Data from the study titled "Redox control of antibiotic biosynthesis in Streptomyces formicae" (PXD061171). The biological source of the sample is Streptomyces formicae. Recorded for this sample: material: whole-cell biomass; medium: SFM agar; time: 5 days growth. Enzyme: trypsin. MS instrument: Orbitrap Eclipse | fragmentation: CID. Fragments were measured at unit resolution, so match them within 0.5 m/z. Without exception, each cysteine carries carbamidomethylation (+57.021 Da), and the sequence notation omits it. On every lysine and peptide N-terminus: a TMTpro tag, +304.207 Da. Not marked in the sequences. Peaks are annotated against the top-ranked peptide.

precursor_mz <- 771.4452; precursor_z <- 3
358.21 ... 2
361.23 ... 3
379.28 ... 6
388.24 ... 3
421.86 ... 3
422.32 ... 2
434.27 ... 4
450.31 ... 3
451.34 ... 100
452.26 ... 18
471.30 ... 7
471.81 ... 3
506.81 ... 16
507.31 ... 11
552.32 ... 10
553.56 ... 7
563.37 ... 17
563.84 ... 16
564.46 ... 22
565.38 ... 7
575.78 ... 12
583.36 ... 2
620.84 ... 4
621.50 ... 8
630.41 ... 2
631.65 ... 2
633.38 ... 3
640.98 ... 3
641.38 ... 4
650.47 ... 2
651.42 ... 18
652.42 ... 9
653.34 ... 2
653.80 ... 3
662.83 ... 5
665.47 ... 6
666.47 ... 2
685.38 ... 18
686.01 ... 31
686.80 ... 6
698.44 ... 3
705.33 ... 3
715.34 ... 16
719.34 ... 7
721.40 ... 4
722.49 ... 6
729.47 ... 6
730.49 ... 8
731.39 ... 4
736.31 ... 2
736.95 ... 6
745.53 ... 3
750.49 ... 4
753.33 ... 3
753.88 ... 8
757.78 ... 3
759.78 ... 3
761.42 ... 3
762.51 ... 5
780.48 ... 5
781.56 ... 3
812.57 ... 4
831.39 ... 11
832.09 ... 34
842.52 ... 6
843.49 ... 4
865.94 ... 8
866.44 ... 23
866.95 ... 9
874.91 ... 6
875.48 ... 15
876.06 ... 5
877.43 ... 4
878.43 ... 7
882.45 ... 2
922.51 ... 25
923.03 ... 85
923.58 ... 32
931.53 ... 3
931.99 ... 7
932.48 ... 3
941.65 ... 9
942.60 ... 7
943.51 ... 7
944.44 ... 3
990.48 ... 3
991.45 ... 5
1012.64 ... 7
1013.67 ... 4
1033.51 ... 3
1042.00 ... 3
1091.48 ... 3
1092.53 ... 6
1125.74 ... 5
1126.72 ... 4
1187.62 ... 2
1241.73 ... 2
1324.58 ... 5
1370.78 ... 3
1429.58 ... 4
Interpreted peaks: {"y1 +K": 451.34, "y2 +L": 564.46, "y3 +S": 651.42, "y4 +E": 780.48, "y5 +Y": 943.51, "y7 +DE": 1187.62, "b1 +E": 434.27, "b3 +PV": 630.41, "b4 +V": 729.47, "b5 +I": 842.52, "b6 +V": 941.65, "b7 +A": 1012.64, "b7(2+)": 506.81, "b8 +L": 1125.74, "b8(2+)": 563.37, "b10(2+) +DE": 685.38, "b12(2+) +YE": 831.39, "y4-H2O": 762.51, "b6-H2O": 923.58, "b13-H2O(2+)": 865.94, "b14-H2O(2+)": 922.51, "y1 iso1": 452.26, "y2 iso1": 565.38, "y3 iso1": 652.42, "y4 iso1": 781.56, "b5 iso1": 843.49, "b6 iso1": 942.60, "y5 iso1": 944.44, "b7 iso1": 1013.67, "b8 iso1": 1126.72}
Proposed sequence: EPVVIVALDEYESLK
Confidence in the match: almost certain
Mods: only the fixed ones
Molecular formula: C94[13C]14H176N18[15N]4O32
Calculated mass: 2311.3172 Da
Mass error: -1.5 ppm
Backbone bonds with an ion: 12 of 14
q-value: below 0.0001
Residues the ladder does not order: P2-V3, D9-E10